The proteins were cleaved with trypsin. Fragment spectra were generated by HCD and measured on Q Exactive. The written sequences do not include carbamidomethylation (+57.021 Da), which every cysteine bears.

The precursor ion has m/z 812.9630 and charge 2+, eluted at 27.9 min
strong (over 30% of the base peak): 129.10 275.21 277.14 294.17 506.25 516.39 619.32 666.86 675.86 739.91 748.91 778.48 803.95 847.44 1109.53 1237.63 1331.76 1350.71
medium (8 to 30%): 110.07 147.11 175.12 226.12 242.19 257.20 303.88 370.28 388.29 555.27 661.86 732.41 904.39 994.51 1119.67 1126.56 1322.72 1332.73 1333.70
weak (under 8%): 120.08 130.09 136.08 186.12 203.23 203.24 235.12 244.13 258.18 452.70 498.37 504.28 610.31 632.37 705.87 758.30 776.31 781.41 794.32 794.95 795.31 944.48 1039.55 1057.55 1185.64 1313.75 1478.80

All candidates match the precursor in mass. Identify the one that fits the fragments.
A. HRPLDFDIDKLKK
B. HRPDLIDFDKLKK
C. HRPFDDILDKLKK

B, i.e. HRPDLIDFDKLKK. The b and y ion matches total 15 for A, 19 for B and 15 for C.

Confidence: confident
Explained peaks: imm. H = 110.07; imm. F = 120.08; y(1)-H2O = 129.10; y(1)-NH3 = 130.09; y(1) = 147.11; int(KL) = 242.19; int(DK) = 244.13; y(2)-H2O = 257.20; y(2)-NH3 = 258.18; y(2) = 275.21; b(2)-NH3 = 277.14; b(2) = 294.17; y(3)-H2O = 370.28; y(3) = 388.29; y(4)-H2O = 498.37; int(FDKL) = 504.28; b(4) = 506.25; y(4) = 516.39; b(9)^2 = 555.27; b(10)-H2O^2 = 610.31; b(11)-H2O^2 = 666.86; b(11)^2 = 675.86; b(6) = 732.41; b(12)^2 = 739.91; y(6) = 778.48; precursor-H2O^2 = 803.95; b(7) = 847.44; b(8) = 994.51; b(9) = 1109.53; y(9) = 1119.67; b(10) = 1237.63; y(11)-H2O = 1313.75; a(11) = 1322.72; y(11) = 1331.76; b(11) = 1350.71; b(12) = 1478.80